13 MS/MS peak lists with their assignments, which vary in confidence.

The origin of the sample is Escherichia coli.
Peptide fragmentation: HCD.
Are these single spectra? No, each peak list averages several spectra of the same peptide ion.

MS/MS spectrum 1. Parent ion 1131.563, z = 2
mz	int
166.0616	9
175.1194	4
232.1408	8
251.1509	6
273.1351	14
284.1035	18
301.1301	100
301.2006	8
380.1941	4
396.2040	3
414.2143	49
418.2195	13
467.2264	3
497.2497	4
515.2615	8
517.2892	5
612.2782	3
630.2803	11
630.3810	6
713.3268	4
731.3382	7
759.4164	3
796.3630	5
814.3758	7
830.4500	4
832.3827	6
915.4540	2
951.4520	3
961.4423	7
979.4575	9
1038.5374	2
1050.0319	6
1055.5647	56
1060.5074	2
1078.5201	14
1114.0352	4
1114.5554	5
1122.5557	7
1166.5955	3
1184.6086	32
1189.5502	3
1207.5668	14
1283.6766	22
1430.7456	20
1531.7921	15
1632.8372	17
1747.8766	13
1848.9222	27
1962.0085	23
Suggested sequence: YHLTDTTFVEPQAELVWGR (secure)
Fragment annotation: 175.1194 y1+, 232.1408 y2+, 418.2195 y3+, 517.2892 y4+, 759.4164 y6+, 830.4500 y7+, 1055.5647 y9+, 1184.6086 y10+, 1283.6766 y11+, 1430.7456 y12+, 1531.7921 y13+, 1632.8372 y14+, 1747.8766 y15+, 1848.9222 y16+, 1962.0085 y17+, 1050.0319 y18++, 301.1301 b2+, 414.2143 b3+, 515.2615 b4+, 731.3382 b6+, 832.3827 b7+, 979.4575 b8+, 1078.5201 b9+, 1207.5668 b10+, 1038.5374 y9-NH3+, 1166.5955 y10-H2O+, 396.2040 b3-H2O+, 497.2497 b4-H2O+, 612.2782 b5-H2O+, 713.3268 b6-H2O+, 814.3758 b7-H2O+, 961.4423 b8-H2O+, 1060.5074 b9-H2O+, 1189.5502 b10-H2O+, 273.1351 a2+, 951.4520 a8+, 1122.5557 precursor-H2O++, 251.1509 internal HL, 467.2264 internal HLTD

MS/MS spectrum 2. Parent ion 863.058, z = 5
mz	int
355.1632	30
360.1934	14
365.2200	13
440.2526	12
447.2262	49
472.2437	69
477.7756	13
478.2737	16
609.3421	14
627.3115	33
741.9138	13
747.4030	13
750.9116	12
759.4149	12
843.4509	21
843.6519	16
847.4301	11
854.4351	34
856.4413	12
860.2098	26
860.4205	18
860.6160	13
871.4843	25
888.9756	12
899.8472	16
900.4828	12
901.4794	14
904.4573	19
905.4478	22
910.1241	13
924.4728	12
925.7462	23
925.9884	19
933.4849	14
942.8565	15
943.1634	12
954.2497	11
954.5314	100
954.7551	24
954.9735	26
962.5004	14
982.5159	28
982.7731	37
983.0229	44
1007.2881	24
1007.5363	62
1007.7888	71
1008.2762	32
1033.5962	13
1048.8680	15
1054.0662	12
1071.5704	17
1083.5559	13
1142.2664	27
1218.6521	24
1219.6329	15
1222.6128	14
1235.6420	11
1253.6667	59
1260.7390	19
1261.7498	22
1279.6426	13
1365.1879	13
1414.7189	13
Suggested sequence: VWVLDFKGSMDAHEVNSLREEITAVLAAFKPQDQVVLR (uncertain)
Fragment annotation: 365.2200 y6++, 954.5314 y8+, 477.7756 y8++, 910.1241 b24+++, 943.1634 b25+++, 871.4843 b7-NH3+

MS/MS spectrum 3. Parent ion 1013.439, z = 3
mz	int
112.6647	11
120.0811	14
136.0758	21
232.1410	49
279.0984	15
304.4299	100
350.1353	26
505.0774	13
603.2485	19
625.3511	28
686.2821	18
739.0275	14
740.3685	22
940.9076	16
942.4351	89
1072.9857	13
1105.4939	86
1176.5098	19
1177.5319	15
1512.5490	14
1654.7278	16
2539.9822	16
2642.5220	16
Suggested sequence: YDALGYTDM(ox)LPEFGGDTAYSDDFFVGR (probable)
Fragment annotation: 232.1410 y2+, 625.3511 y5+, 740.3685 y6+, 942.4351 y8+, 1105.4939 y9+, 279.0984 b2+, 350.1353 b3+, 603.2485 internal PEFGGD, 120.0811 imm. F, 136.0758 imm. Y

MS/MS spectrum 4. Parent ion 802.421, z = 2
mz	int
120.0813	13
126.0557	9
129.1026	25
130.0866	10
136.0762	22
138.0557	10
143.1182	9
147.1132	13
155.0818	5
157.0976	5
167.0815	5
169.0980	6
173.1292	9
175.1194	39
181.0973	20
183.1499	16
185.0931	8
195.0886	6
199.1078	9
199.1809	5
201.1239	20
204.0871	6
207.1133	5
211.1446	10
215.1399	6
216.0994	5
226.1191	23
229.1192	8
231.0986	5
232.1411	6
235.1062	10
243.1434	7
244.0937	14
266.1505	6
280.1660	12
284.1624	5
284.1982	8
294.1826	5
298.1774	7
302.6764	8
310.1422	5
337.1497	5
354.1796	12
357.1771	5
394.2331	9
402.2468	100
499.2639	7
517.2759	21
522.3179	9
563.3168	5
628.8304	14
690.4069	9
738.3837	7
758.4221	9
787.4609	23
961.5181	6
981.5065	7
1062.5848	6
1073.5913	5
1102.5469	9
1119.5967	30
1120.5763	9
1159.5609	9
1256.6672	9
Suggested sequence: YAIHGTNANFGIGLR (probable)
Fragment annotation: 175.1194 y1+, 961.5181 y9+, 1062.5848 y10+, 1119.5967 y11+, 1256.6672 y12+, 628.8304 y12++, 235.1062 b2+, 1102.5469 y11-NH3+, 207.1133 a2+, 284.1982 internal IGL, 120.0813 imm. F, 136.0762 imm. Y

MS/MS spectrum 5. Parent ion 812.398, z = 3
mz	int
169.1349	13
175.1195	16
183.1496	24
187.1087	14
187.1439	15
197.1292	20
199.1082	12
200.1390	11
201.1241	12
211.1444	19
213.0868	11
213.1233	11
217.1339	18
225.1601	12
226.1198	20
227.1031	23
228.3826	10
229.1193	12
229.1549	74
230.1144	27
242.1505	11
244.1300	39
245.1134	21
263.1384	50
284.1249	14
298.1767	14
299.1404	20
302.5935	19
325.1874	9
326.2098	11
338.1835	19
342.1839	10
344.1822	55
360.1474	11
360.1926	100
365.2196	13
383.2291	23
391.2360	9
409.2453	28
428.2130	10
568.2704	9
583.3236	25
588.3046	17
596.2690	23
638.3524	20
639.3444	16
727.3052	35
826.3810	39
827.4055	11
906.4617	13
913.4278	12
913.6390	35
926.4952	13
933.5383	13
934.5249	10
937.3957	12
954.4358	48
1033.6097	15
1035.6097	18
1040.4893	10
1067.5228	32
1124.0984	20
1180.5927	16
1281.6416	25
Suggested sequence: YYQN(deam)N(deam)VGVTITLLQVMEEYR (favoured)
Fragment annotation: 175.1195 y1+, 338.1835 y2+, 596.2690 y4+, 727.3052 y5+, 826.3810 y6+, 954.4358 y7+, 1067.5228 y8+, 1281.6416 y10+, 299.1404 a2+

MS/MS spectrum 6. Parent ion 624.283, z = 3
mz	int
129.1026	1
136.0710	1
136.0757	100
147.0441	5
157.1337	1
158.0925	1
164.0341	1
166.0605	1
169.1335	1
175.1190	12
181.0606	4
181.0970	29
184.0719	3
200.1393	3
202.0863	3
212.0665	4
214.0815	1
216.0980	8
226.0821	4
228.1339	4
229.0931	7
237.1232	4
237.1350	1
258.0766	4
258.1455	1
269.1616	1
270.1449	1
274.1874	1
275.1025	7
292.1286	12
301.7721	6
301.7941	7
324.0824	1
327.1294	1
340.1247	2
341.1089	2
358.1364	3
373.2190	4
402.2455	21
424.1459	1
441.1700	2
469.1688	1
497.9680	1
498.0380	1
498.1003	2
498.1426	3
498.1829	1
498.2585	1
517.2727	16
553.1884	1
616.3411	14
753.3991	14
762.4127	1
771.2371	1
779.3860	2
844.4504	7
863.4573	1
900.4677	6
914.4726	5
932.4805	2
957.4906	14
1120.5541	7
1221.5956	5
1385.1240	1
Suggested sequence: YQN(deam)NETYGFHVDGAVR (uncertain); YQNN(deam)ETYGFHVDGAVR (uncertain)
Same sequence; the site is what is uncertain.
Fragment annotation, taking the likeliest candidate: 175.1190 y1+, 274.1874 y2+, 402.2455 y4+, 517.2727 y5+, 616.3411 y6+, 753.3991 y7+, 900.4677 y8+, 957.4906 y9+, 1120.5541 y10+, 1221.5956 y11+, 292.1286 b2+, 158.0925 y1-NH3+, 275.1025 b2-NH3+, 228.1339 internal GAV, 237.1350 internal HV, 358.1364 internal QN(deam)N, 136.0757 imm. Y

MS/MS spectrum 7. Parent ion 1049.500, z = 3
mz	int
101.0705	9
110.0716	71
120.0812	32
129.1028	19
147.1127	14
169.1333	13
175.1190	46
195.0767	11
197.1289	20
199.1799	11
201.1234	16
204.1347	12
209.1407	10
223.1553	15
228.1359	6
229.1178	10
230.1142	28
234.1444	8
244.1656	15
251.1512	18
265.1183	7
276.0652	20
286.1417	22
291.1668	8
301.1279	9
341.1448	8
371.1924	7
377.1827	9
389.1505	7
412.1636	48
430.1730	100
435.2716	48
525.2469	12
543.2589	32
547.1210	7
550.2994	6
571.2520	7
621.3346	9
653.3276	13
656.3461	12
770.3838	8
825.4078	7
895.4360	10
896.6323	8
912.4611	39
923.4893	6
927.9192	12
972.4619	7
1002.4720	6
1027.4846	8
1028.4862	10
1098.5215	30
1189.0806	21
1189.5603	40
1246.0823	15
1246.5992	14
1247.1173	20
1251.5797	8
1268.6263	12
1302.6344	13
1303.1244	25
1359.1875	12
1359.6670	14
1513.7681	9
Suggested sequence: EYHLLNPVIVDC(cam)TSSQAVADQYADFLR and a sodium ion in place of a proton (+21.982 Da), position not fixed by the fragments (probable)
Fragment annotation: 175.1190 y1+, 435.2716 y3+, 550.2994 y4+, 621.3346 y5+, 912.4611 y7+, 1027.4846 y8+, 1098.5215 y9+, 1268.6263 y11+, 1246.0823 y22++, 1302.6344 y23++, 430.1730 b3+, 543.2589 b4+, 656.3461 b5+, 770.3838 b6+, 895.4360 y7-NH3+, 412.1636 b3-H2O+, 525.2469 b4-H2O+, 377.1827 b6-NH3++, 265.1183 a2+, 169.1333 internal PV-CO, 197.1289 internal PV, 223.1553 internal HL-CO, 228.1359 internal LN, 251.1512 internal HL, 286.1417 internal VAD, 301.1279 internal YH, 101.0705 imm. Q, 110.0716 imm. H, 120.0812 imm. F, 1028.4862 y8+ isotope, 1246.5992 y22++ isotope, 1247.1173 y22++ 2nd isotope, 1303.1244 y23++ isotope

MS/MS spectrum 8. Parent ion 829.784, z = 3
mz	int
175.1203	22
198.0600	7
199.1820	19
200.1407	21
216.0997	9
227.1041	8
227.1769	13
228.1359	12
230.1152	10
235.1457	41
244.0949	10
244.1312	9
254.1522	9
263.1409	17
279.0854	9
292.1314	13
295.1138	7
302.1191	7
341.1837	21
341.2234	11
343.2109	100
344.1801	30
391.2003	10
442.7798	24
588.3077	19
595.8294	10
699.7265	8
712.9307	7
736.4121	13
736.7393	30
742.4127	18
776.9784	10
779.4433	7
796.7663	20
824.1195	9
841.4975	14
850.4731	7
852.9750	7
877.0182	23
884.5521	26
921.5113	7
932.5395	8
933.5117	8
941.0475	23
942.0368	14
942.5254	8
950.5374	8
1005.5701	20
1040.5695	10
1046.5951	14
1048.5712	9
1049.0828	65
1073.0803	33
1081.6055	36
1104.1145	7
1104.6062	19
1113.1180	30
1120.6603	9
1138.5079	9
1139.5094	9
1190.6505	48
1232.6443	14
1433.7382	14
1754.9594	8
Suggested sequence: VYQSEQAEKLLLAGVMLRDPAR (probable)
Fragment annotation: 175.1203 y1+, 343.2109 y3+, 712.9307 y13++, 776.9784 y14++, 841.4975 y15++, 877.0182 y16++, 941.0475 y17++, 1005.5701 y18++, 1049.0828 y19++, 699.7265 y19+++, 1113.1180 y20++, 742.4127 y20+++, 796.7663 y21+++, 263.1409 b2+, 391.2003 b3+, 1073.0803 b19++, 932.5395 y17-NH3++, 1040.5695 y19-NH3++, 1104.1145 y20-H2O++, 1104.6062 y20-NH3++, 235.1457 a2+, 824.1195 precursor-NH3+++, 199.1820 internal LL-CO, 216.0997 internal QS, 227.1769 internal LL, 228.1359 internal AGV, 292.1314 internal YQ, 341.2234 internal LAGV

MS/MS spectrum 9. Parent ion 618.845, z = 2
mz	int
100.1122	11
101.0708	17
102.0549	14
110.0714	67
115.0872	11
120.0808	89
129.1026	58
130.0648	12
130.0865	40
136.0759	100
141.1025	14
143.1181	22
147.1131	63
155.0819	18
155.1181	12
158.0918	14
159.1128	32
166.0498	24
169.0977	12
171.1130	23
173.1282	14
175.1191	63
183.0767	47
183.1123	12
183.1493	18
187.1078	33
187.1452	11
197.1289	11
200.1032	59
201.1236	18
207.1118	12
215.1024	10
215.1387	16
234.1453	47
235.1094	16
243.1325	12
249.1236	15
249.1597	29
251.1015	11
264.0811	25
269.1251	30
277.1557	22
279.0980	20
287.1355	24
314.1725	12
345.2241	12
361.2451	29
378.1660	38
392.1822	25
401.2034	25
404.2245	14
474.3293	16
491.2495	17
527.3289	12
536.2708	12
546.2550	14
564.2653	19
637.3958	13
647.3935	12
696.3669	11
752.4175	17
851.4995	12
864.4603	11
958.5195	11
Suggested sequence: AQSVVDYLI(me)SK (secure)
Fragment annotation: 147.1131 y1+, 234.1453 y2+, 361.2451 y3+, 474.3293 y4+, 637.3958 y5+, 752.4175 y6+, 200.1032 b2+, 287.1355 b3+, 129.1026 y1-H2O+, 130.0865 y1-NH3+, 183.0767 b2-NH3+, 269.1251 b3-H2O+, 314.1725 internal VVD, 378.1660 internal VDY, 392.1822 internal DYL, 401.2034 internal SVVD, 491.2495 internal VDYL, 101.0708 imm. Q, 136.0759 imm. Y

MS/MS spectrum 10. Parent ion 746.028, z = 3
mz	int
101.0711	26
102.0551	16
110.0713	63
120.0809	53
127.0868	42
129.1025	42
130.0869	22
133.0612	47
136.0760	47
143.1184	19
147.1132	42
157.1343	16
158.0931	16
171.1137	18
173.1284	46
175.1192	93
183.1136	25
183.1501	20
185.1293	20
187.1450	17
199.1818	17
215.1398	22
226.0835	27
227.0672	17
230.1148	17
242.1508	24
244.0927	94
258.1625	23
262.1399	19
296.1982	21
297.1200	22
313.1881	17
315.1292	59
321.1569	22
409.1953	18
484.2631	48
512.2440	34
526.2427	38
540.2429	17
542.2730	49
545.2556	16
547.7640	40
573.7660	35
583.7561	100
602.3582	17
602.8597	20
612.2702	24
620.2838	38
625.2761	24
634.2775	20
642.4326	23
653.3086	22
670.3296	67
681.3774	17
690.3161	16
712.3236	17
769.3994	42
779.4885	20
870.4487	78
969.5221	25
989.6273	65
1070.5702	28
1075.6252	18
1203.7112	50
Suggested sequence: DQAVLIEPFDTVTVQGFYR with a potassium ion in place of a proton (+37.956 Da); the site is not settled (secure)
Fragment annotation: 175.1192 y1+, 542.2730 y4+, 670.3296 y5+, 870.4487 y7+, 969.5221 y8+, 1070.5702 y9+, 612.2702 y10++, 244.0927 b2+, 315.1292 b3+, 769.3994 b7+, 158.0931 y1-NH3+, 321.1569 y2-NH3+, 653.3086 y5-NH3+, 226.0835 b2-H2O+, 227.0672 b2-NH3+, 297.1200 b3-H2O+, 101.0711 imm. Q, 102.0551 imm. E, 120.0809 imm. F, 136.0760 imm. Y

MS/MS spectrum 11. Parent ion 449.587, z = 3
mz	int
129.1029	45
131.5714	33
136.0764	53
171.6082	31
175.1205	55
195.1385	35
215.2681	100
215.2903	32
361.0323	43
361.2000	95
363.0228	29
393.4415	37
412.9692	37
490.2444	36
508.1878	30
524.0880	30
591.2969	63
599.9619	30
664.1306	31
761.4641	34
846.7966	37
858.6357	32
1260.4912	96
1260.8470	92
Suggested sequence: YPVVALITEWR (probable)
Fragment annotation: 175.1205 y1+, 361.2000 y2+, 490.2444 y3+, 591.2969 y4+, 136.0764 imm. Y

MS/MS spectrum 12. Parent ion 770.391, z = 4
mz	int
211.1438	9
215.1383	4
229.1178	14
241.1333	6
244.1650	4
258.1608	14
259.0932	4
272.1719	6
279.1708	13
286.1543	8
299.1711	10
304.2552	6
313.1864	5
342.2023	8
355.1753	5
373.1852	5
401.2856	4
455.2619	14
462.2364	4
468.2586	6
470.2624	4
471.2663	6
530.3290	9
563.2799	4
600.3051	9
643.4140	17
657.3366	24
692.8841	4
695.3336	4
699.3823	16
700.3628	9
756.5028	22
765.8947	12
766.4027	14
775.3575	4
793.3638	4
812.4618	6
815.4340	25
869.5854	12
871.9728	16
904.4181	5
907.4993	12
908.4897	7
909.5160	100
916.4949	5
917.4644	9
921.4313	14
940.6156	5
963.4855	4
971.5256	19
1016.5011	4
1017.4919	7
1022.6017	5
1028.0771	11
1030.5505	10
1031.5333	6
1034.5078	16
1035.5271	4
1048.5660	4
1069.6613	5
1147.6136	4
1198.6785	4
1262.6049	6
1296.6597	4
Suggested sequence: WVSLPGEGGHVDFAPN(deam)SEEEAIILEILR (probable)
Fragment annotation: 401.2856 y3+, 530.3290 y4+, 643.4140 y5+, 756.5028 y6+, 869.5854 y7+, 940.6156 y8+, 1069.6613 y9+, 286.1543 b2+, 373.1852 b3+, 699.3823 y12-NH3++, 355.1753 b3-H2O+, 468.2586 b4-H2O+, 258.1608 a2+, 765.8947 precursor-H2O++++

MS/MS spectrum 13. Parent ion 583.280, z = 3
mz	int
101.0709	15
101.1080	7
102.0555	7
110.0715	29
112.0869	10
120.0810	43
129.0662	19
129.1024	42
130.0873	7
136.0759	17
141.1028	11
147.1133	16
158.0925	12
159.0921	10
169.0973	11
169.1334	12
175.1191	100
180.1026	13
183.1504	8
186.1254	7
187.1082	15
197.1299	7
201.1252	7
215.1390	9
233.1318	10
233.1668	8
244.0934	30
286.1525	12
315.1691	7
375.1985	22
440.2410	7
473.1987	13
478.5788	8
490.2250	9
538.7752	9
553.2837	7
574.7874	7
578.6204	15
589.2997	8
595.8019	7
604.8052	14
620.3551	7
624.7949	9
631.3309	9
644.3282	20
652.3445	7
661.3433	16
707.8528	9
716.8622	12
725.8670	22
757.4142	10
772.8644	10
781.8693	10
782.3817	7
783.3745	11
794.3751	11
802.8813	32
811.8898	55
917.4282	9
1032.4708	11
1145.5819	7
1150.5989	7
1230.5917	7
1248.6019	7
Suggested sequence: GADVIM(ox)LDC(cam)LGFHQR (secure)
Fragment annotation: 175.1191 y1+, 440.2410 y3+, 644.3282 y5+, 757.4142 y6+, 1032.4708 y8+, 129.0662 b2+, 244.0934 b3+, 158.0925 y1-NH3+, 286.1525 y2-NH3+, 101.0709 a2+, 110.0715 imm. H, 112.0869 imm. R-NH3, 120.0810 imm. F